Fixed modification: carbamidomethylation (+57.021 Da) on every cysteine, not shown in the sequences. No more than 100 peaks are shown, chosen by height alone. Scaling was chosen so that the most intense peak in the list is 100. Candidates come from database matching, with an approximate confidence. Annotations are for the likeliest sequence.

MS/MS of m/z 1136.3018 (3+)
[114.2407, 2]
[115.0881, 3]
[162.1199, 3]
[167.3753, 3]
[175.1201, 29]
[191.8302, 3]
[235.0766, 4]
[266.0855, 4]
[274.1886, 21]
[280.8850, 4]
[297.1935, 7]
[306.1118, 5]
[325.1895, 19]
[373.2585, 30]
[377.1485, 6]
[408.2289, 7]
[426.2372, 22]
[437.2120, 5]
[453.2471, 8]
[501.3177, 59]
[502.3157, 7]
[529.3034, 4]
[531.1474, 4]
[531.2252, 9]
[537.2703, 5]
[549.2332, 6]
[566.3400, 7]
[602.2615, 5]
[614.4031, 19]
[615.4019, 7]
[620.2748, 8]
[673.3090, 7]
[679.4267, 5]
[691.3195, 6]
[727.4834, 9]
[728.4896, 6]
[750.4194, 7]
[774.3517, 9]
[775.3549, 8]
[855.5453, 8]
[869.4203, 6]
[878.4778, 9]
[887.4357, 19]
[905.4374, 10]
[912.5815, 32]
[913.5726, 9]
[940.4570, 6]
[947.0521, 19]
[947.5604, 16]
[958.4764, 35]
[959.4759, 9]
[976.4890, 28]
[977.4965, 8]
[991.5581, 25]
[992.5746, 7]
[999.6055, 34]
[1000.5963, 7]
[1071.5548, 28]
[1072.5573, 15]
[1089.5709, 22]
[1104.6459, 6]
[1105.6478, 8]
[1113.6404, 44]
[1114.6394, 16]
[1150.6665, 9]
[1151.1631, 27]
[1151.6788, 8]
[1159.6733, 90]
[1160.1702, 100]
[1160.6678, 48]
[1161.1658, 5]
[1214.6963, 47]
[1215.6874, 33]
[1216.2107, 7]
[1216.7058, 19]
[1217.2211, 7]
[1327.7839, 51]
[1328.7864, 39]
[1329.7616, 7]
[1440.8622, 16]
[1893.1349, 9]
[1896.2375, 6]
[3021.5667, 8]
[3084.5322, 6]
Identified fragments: 175.1201 = y1; 235.0766 = b2; 274.1886 = y2; 306.1118 = b3; 325.1895 = internal-PVQ; 373.2585 = y3; 377.1485 = b4; 426.2372 = internal-TPVQ; 453.2471 = internal-PVQQ; 501.3177 = y4; 531.2252 = b6-H2O; 549.2332 = b6; 602.2615 = b7-H2O; 614.4031 = y5; 615.4019 = y5 M+1; 620.2748 = b7; 673.3090 = b8-H2O; 691.3195 = b8; 727.4834 = y6; 728.4896 = y6 M+1; 774.3517 = b9-H2O; 775.3549 = b9-H2O M+1; 855.5453 = y7; 887.4357 = b10-H2O; 905.4374 = b10; 912.5815 = y8; 947.0521 = y17²⁺; 947.5604 = y17²⁺ M+1; 958.4764 = b11-H2O; 959.4759 = b11-H2O M+1; 976.4890 = b11; 977.4965 = b11 M+1; 999.6055 = y9; 1071.5548 = b12-H2O; 1072.5573 = b12-H2O M+1; 1089.5709 = b12; 1113.6404 = y10; 1114.6394 = y10 M+1; 1150.6665 = y22-H2O²⁺; 1151.1631 = y22-NH3²⁺; 1159.6733 = y22²⁺; 1160.1702 = y22²⁺ M+1; 1160.6678 = y22²⁺ M+2; 1161.1658 = y22²⁺ M+3; 1214.6963 = y11; 1216.2107 = y23²⁺; 1216.7058 = y23²⁺ M+1; 1327.7839 = y12; 1328.7864 = y12 M+1; 1440.8622 = y13; 1893.1349 = y17
Proposed peptide: M(+15.99)SAAATAATLALPAGVTPVQQILTNSGQLLQVVR
Probability correct: 99%
Alternatives: none close
Elemental formula: C148H256N42O47S | Explained intensity: 82% | Source protein: Transcription initiation factor IIA subunit 1 (GTF2A1, P52655) | Residues: 134-167 | Species: Homo sapiens | Order not fixed by the main ion series: M1-S2, A5-T6, T9-L10, P13-T17, P18-Q21

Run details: The analysed material came from Homo sapiens. Acquired with HCD fragmentation.